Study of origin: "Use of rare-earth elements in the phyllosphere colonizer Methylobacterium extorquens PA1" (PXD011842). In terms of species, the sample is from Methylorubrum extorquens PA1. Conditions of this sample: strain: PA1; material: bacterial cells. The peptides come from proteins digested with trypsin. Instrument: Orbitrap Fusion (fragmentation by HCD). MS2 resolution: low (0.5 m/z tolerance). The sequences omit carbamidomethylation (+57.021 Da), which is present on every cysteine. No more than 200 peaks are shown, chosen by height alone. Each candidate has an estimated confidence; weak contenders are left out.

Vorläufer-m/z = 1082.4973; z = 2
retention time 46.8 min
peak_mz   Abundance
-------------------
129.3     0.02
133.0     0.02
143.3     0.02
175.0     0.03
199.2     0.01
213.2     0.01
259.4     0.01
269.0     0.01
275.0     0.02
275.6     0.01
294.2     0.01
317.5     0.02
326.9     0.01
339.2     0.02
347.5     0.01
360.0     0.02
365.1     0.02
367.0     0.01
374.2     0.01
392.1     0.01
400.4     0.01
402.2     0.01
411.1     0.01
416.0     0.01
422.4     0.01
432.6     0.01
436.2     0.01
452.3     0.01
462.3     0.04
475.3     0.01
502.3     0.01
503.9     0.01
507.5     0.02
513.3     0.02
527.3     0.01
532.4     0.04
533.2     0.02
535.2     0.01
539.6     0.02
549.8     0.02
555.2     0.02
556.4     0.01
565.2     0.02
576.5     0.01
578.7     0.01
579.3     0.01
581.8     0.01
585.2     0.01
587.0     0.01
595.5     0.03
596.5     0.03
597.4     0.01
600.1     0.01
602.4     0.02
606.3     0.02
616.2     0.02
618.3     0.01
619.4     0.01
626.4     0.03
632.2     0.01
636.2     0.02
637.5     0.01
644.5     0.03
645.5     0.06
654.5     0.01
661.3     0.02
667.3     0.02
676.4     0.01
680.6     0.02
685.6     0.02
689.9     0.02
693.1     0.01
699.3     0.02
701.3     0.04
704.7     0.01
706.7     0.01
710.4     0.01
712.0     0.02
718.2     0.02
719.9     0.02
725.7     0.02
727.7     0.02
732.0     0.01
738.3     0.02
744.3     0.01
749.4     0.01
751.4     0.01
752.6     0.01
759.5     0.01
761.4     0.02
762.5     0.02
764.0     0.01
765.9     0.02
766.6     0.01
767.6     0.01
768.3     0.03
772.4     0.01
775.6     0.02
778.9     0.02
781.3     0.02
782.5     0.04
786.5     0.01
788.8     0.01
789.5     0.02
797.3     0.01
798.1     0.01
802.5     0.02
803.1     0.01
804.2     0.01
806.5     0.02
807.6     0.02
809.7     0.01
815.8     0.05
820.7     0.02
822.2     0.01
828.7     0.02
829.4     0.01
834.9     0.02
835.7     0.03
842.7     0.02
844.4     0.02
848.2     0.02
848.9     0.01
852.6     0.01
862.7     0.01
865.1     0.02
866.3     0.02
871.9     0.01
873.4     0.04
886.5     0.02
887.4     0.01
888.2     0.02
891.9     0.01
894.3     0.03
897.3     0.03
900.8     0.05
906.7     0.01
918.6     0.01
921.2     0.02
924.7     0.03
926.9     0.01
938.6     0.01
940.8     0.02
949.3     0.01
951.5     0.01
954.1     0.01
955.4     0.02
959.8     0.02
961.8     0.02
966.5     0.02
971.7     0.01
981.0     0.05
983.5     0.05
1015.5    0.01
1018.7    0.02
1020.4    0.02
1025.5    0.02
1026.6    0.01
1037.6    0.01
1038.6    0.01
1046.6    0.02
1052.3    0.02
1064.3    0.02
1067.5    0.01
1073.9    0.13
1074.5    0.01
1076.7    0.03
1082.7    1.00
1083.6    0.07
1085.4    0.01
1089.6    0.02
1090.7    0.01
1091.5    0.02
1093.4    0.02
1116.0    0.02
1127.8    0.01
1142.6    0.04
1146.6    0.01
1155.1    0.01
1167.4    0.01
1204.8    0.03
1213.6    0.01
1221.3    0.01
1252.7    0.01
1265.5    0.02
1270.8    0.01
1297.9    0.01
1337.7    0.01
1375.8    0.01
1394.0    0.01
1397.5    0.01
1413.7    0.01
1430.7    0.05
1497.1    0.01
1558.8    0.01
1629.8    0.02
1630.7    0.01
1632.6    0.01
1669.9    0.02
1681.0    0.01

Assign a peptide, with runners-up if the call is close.
FGCGIAQCGACTVHLGGTAAR (prob. 0.99)

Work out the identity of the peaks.
175.0 y1, 475.3 y5, 532.4 y6, 645.5 y7, 782.5 y8, 1142.6 y11, 1213.6 y12, 1270.8 y13, 1430.7 y14, 1558.8 y15, 1629.8 y16, 815.8 y16^2+, 900.8 y18^2+, 365.1 b3, 422.4 b4, 535.2 b5, 606.3 b6, 894.3 b8, 951.5 b9, 1632.6 b15, 400.4 y4-H2O, 1252.7 y13-H2O, 1413.7 y14-NH3, 1265.5 b12-H2O, 1073.9 precursor-H2O^2+, 1630.7 y16 isotope

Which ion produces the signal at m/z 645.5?
m/z 645.5 is assigned as y7, that is, the last 7 residues (LGGTAAR), charge 1+.

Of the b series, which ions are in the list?
b3, b4, b5, b6, b8, b9 and b15.